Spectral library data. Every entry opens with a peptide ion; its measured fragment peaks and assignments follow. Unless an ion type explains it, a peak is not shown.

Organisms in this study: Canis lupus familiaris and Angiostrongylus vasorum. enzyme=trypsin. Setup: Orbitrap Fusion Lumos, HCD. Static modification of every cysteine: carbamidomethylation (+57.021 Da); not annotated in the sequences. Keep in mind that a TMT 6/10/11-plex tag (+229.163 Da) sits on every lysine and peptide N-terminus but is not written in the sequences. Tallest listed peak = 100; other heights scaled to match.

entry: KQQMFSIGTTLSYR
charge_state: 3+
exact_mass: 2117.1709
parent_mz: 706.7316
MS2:
moz=136.0751, rel=19, label=Y immonium
moz=175.1181, rel=58, label=y1
moz=230.1692, rel=71, label=whole tag
moz=321.1545, rel=20, label=y2-NH3
moz=358.2458, rel=26, label=b2 2+
moz=422.2747, rel=100, label=b3 2+
moz=487.7949, rel=60, label=b4 2+
moz=561.3289, rel=55, label=b5 2+
moz=595.8399, rel=19, label=b6-H2O 2+
moz=604.8448, rel=91, label=b6 2+
moz=661.3862, rel=35, label=b7 2+
moz=689.8970, rel=40, label=b8 2+
moz=701.0568, rel=31, label=precursor-NH3 3+
moz=740.4207, rel=19, label=b9 2+
moz=740.9226, rel=21, label=b9 2+ 13C
moz=781.9391, rel=29, label=b10-H2O 2+
moz=797.4127, rel=69, label=y7
moz=910.4963, rel=38, label=y8
moz=997.5277, rel=66, label=y9
moz=1144.5966, rel=50, label=y10
moz=1275.6355, rel=35, label=y11
moz=1403.6923, rel=17, label=y12
moz=1531.7479, rel=18, label=y13
moz=1532.7559, rel=25, label=y13 13C
//
Probability: 99%

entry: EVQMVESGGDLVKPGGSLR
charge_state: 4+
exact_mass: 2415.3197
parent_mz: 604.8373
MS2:
moz=104.0526, rel=10, label=M immonium
moz=175.1183, rel=15, label=y1
moz=230.1694, rel=46, label=whole tag
moz=359.2120, rel=7, label=b1
moz=458.2810, rel=31, label=b2
moz=472.2976, rel=16, label=y7 2+
moz=521.8311, rel=8, label=y8 2+
moz=578.3734, rel=33, label=y9 2+
moz=586.3370, rel=100, label=b3
moz=635.8872, rel=9, label=y10 2+
moz=664.3997, rel=8, label=y11 2+
moz=692.9081, rel=25, label=y12 2+
moz=717.3788, rel=70, label=b4
moz=736.4244, rel=44, label=y13 2+
moz=800.9462, rel=48, label=y14 2+
moz=816.4461, rel=19, label=b5
//
Probability: 99%

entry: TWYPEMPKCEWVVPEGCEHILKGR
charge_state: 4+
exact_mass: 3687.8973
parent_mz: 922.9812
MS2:
moz=159.0914, rel=22, label=W immonium
moz=227.1022, rel=18, label=internal PE
moz=230.1698, rel=89, label=whole tag
moz=303.2225, rel=21, label=a1
moz=331.2175, rel=53, label=b1
moz=476.8157, rel=21, label=y6 2+
moz=517.2964, rel=54, label=b2
moz=649.8625, rel=20, label=y9 2+
moz=650.3635, rel=23, label=y9 2+ 13C
moz=652.3646, rel=32, label=a3
moz=680.3594, rel=81, label=b3
moz=702.4807, rel=23, label=y4
moz=762.9099, rel=58, label=y11 2+
moz=812.4453, rel=26, label=y12 2+
moz=815.5655, rel=18, label=y5
moz=890.9421, rel=26, label=b10 2+
moz=891.4433, rel=31, label=b10 2+ 13C
moz=906.4545, rel=50, label=b5
moz=952.6232, rel=16, label=y6
moz=983.9818, rel=30, label=b11 2+
moz=1029.5376, rel=16, label=internal PKCEWV
moz=1033.5157, rel=29, label=b12 2+
moz=1034.0172, rel=42, label=b12 2+ 13C
moz=1037.4950, rel=40, label=b6
moz=1083.0475, rel=17, label=b13 2+
moz=1083.5513, rel=38, label=b13 2+ 13C
moz=1298.7170, rel=18, label=y9
moz=1524.8099, rel=100, label=y11
moz=1623.8766, rel=18, label=y12
//
Probability: 99%